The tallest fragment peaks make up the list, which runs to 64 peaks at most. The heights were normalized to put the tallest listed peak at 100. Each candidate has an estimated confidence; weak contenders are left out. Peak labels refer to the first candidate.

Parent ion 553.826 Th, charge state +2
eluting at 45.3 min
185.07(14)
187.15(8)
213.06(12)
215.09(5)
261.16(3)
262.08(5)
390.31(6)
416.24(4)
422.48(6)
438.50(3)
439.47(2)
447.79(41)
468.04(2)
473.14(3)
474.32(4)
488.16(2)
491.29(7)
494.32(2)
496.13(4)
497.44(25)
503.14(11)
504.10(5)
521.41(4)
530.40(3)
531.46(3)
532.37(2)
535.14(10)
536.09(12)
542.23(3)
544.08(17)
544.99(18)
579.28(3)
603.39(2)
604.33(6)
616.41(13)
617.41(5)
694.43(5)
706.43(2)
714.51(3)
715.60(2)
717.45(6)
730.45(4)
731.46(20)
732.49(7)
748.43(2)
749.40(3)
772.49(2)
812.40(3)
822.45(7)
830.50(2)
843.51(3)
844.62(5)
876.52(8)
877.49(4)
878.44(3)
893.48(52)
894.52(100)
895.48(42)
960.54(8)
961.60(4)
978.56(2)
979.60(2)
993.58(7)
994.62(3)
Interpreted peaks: 262.08 -> y2+ +DK, 390.31 -> y3+ +K, 503.14 -> y4+ +L, 616.41 -> y5+ +L, 731.46 -> y6+ +D, 894.52 -> y7+ +Y, 447.79 -> y7++, 993.58 -> y8+ +V, 497.44 -> y8++, 213.06 -> b2+ +IV, 491.29 -> b4+ +YD, 604.33 -> b5+ +L, 717.45 -> b6+ +L, 960.54 -> b8+ +KD, 714.51 -> y6-NH3+, 876.52 -> y7-H2O+, 185.07 -> a2+, 544.99 -> parent-H2O++, 504.10 -> y4+ 13C, 617.41 -> y5+ 13C, 732.49 -> y6+ 13C, 895.48 -> y7+ 13C, 961.60 -> b8+ 13C, 994.62 -> y8+ 13C
Candidates:
1) IVYDLLKDK (prob. 99%)
Monoisotopic mass: 1105.6383 Da
Matched intensity: 64%
Backbone bonds with an ion: 8 of 8
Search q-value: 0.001
Neutral mass: 1105.637 Da

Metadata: Cleaved with trypsin. Recorded with CID fragmentation (instrument: LTQ Orbitrap Velos). Fragment masses are of low resolution, good to about 0.5 m/z.